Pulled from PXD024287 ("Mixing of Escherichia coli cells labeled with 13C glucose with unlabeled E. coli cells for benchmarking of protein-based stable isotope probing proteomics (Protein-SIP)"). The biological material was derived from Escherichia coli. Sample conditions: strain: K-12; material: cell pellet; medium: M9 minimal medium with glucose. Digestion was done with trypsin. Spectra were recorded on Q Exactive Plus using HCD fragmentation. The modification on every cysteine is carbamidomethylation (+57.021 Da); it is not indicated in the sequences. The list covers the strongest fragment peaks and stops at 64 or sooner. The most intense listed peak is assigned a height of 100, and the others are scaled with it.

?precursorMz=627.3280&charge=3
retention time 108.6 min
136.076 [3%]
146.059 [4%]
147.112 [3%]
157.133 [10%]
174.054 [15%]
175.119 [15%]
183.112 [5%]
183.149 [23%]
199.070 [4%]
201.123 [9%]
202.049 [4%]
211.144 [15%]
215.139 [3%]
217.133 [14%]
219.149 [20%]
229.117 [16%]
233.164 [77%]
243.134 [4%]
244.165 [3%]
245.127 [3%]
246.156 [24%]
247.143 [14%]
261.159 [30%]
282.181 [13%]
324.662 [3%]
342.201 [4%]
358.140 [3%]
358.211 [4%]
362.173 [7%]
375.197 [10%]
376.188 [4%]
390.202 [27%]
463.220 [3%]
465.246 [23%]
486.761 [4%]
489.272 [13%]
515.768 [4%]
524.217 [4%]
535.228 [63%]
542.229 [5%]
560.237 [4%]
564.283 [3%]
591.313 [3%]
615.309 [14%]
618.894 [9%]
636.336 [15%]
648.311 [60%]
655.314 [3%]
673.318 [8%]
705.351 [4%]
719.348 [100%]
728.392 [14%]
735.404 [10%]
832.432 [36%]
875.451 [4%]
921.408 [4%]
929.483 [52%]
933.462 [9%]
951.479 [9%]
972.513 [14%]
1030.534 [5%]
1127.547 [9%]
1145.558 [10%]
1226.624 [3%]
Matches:
- FIEVFVDTPLAICEAR, probability 99%
Formula: C86H134N20O25S; Monoisotopic mass: 1878.9550 Da; Protein match: Adenylyl-sulfate kinase (cysC, P0A6J2); Protein positions: 127-142; Residues whose order the peaks leave open: F1-I2
What each peak is: 175.119 (y1); 183.149 (PL-CO internal); 201.123 (EV-CO internal); 211.144 (PL internal); 215.139 (IE-CO internal); 219.149 (VF-CO internal); 229.117 (EV internal); 233.164 (a2); 243.134 (IE internal); 246.156 (y2); 247.143 (VF internal); 261.159 (b2); 282.181 (PLA internal); 324.662 (y5 2+); 342.201 (IEV internal); 375.197 (y3); 376.188 (EVF internal); 390.202 (b3); 463.220 (FVDT internal); 465.246 (y8 2+); 489.272 (b4); 515.768 (y9 2+); 535.228 (y4); 564.283 (y10-H2O 2+); 636.336 (b5); 648.311 (y5); 719.348 (y6); 735.404 (b6); 832.432 (y7); 929.483 (y8); 933.462 (b8-H2O); 951.479 (b8); 1030.534 (y9); 1127.547 (y10-H2O); 1145.558 (y10); 1226.624 (y11-H2O)